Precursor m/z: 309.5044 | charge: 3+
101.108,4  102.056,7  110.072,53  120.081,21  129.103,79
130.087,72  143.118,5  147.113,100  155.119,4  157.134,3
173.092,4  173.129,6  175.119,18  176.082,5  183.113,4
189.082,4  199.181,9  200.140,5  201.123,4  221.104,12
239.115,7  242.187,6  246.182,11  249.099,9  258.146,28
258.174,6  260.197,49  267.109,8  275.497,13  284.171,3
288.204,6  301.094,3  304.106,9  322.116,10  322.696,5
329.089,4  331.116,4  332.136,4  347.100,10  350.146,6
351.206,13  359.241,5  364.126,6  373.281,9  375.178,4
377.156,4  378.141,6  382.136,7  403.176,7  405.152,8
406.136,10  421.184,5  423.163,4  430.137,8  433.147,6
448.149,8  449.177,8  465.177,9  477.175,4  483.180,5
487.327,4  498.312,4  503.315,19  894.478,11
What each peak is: 147.113 = y1 +K, 260.197 = y2 +L, 373.281 = y3 +L, 382.136 = b3 +DEH, 483.180 = b4 +T, 129.103 = y1-H2O, 130.087 = y1-NH3, 242.187 = y2-H2O, 364.126 = b3-H2O, 465.177 = b4-H2O, 101.108 = imm K, 102.056 = imm E, 110.072 = imm H
Ranked matches:
  DEHTALLK - almost certain
PTMs: none; Molecular formula: C40H67N11O14; Calculated monoisotopic mass: 925.4869 Da; Precursor mass error: +4.8 ppm; Matched intensity: 51%; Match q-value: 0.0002; Order taken from the database: D1-H3

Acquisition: Recorded for this sample: material: cell pellet. Proteolysis: trypsin. The mass spectrometer used for acquisition was Q Exactive.